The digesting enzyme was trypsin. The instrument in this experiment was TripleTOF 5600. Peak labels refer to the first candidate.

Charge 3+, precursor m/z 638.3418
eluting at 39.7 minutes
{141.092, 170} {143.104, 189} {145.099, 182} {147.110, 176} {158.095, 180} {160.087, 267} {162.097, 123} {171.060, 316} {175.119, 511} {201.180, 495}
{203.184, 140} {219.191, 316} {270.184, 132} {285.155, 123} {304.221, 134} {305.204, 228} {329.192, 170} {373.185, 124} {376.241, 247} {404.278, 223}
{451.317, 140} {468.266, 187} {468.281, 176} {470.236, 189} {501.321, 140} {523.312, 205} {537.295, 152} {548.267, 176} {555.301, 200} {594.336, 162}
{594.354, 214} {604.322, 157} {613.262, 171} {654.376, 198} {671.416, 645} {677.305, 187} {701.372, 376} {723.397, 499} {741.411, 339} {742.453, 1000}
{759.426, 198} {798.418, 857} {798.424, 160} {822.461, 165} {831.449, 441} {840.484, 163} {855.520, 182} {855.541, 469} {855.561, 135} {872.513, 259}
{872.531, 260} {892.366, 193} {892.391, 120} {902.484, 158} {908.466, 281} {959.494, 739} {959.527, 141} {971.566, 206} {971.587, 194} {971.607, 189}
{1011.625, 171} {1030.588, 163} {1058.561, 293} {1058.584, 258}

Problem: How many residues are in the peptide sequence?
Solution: Residue count: 14.

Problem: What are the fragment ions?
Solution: 175.119 is y1 | 329.192 is y3 | 604.322 is y5 | 701.372 is y6 | 798.424 is y7 | 468.281 is b1 | 555.301 is b2 | 654.376 is b3 | 741.411 is b4 | 840.484 is b5 | 158.095 is y1-NH3 | 537.295 is b2-H2O | 723.397 is b4-H2O | 822.461 is b5-H2O | 373.185 is int. FQP | 470.236 is int. FQPP

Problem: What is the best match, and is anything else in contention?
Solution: (itraq8)-YSVSVFQPPFQPGR (confidence 99%)

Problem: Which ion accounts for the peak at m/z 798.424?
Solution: What appears at m/z 798.424 is y7, namely the last 7 residues (PPFQPGR), charge 1+.